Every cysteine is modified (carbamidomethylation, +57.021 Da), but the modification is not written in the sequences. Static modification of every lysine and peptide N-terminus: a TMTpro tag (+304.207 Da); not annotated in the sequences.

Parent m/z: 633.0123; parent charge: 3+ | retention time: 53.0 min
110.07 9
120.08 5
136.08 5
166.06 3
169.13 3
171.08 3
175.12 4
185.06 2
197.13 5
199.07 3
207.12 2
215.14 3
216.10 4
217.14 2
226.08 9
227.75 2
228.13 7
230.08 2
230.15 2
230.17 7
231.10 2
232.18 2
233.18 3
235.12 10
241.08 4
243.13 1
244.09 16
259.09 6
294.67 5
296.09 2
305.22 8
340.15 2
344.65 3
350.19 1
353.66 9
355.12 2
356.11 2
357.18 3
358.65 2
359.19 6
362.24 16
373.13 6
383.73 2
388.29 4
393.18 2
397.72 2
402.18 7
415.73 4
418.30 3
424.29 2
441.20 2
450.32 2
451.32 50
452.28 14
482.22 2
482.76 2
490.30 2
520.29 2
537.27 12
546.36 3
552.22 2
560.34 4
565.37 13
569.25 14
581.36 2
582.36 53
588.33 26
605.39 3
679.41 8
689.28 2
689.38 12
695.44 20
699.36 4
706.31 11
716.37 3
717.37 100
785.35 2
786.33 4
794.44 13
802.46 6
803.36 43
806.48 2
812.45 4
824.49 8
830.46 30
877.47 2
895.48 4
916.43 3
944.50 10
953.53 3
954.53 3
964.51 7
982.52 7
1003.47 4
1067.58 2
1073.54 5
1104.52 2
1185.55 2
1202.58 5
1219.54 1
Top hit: GPEEINEELMK (prob. 0.99)
PTMs: only the fixed ones; Elemental formula: C70[13C]14H139N15[15N]4O27S; Calculated monoisotopic mass: 1896.0160 Da; Explained intensity: 58%; Bond coverage: 9 of 10; From protein: Cytosolic phospholipase A2 (PLA2G4A, P47712); Protein positions: 247-257; Taxon: Homo sapiens
Identified fragments:
internal-EI-28 215.14
internal-NE-28 216.10
internal-NE-18 226.08
internal-IN 228.13
internal-EE-28 231.10
internal-EE-18 241.08
internal-EI 243.13
internal-NE 244.09
internal-EE 259.09
cleaved tag 305.22
internal-NEE-18 355.12
internal-EIN 357.18
b(1) 362.24
internal-NEE 373.13
y(1) 451.32
a(3) 560.34
y(2) 582.36
b(3) 588.33
a(4) 689.38
y(3) 695.44
b(4)-18 699.36
b(4) 717.37
a(5) 802.46
y(4)-18 806.48
b(5)-18 812.45
y(4) 824.49
b(5) 830.46
b(6) 944.50
y(5) 953.53
y(5)+i 954.53
y(6) 1067.58
b(7) 1073.54
b(8)-17 1185.55
b(8) 1202.58

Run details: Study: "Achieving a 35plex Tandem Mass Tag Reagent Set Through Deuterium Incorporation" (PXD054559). Source species: Homo sapiens. Sample conditions: material: cells. The peptides come from proteins digested with trypsin. Note that fragmentation was by HCD.